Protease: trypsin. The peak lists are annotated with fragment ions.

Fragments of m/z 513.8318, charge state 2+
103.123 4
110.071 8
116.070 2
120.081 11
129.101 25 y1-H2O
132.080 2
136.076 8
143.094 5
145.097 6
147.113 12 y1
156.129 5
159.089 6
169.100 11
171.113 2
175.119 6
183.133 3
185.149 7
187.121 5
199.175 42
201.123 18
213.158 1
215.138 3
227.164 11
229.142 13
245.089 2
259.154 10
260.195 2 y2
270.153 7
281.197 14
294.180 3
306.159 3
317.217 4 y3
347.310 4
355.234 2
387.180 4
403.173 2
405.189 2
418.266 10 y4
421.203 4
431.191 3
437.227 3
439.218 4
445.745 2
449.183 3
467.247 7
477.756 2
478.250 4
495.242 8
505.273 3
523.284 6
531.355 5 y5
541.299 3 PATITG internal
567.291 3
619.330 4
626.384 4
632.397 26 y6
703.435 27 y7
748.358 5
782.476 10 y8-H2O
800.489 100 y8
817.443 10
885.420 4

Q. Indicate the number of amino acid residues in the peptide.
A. 10 residues long.

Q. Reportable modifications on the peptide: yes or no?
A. No.

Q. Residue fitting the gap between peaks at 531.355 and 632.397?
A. Measured gap 101.042 versus residue mass 101.048: a match to threonine (T).

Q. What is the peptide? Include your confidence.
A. IIPATITGLK [secure]